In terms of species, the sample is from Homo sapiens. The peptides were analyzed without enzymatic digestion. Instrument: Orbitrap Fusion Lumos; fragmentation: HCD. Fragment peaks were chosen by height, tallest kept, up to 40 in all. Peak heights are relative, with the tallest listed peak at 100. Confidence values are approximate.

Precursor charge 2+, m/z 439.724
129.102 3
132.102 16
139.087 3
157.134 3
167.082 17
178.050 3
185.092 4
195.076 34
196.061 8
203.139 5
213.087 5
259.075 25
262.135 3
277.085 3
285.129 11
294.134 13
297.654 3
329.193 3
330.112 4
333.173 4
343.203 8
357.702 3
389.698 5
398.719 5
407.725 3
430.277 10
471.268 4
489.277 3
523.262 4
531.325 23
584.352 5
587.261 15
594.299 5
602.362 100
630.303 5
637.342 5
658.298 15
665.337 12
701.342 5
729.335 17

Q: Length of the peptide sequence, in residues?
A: Its length is 8 residues.

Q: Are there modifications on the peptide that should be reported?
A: Yes. Modification list: oxidation on M2.

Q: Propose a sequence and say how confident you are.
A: EM(ox)ATRAAL (confident)

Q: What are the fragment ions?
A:
| m/z | ion |
|---|---|
| 132.102 | y1 |
| 203.139 | y2 |
| 213.087 | b2-CH4SO |
| 259.075 | b2-H2O |
| 277.085 | b2 |
| 294.134 | b5-H2O(2+) |
| 329.193 | internal-ATR |
| 330.112 | b3-H2O |
| 407.725 | prec-CH4SO(2+) |
| 430.277 | y4 |
| 531.325 | y5 |
| 584.352 | y6-H2O |
| 587.261 | b5-H2O |
| 602.362 | y6 |
| 658.298 | b6-H2O |
| 729.335 | b7-H2O |